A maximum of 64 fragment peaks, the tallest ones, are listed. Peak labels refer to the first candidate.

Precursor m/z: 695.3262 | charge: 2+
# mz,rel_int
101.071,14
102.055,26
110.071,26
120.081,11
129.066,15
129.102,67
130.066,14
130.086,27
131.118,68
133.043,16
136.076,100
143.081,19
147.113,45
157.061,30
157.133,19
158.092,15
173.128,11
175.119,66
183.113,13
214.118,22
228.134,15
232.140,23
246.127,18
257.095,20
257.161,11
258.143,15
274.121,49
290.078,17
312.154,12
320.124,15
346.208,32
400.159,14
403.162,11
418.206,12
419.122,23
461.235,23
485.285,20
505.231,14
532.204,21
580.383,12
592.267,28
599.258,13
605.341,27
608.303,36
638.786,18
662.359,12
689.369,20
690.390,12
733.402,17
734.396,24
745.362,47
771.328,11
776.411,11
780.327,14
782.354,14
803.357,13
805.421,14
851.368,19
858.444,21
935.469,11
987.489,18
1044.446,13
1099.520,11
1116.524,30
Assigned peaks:
147.113: y1+
346.208: y3+
461.235: y4+
608.303: y5+
745.362: y6+
858.444: y7+
987.489: y8+
1116.524: y9+
638.786: y10++
274.121: b2+
403.162: b3+
532.204: b4+
782.354: b6+
1044.446: b8+
129.102: y1-H2O+
130.086: y1-NH3+
257.161: y2-H2O+
258.143: y2-NH3+
246.127: a2+
400.159: int HFD
419.122: int C(cam)EE
101.071: immonium Q
102.055: immonium E
110.071: immonium H
120.081: immonium F
133.043: immonium C(cam)
First choice: LC(cam)EELHFDAQK [99%]
Formula: C60H92N16O20S | Explained intensity: 44% | Cleavages seen: 9 of 10 | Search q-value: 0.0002 | Neutral mass: 1388.638 Da

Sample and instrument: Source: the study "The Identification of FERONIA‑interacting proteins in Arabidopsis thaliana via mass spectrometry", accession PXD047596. The sample under study is from Arabidopsis thaliana. Immunoprecipitated proteins on beads denatured in GdmCl, filter-aided trypsin digestion, C18 StageTip desalting; nanoLC C18 90 min gradient, Orbitrap data-dependent top-20 HCD MS/MS. Protease: trypsin. How were the spectra acquired? On Q Exactive HF-X, using HCD.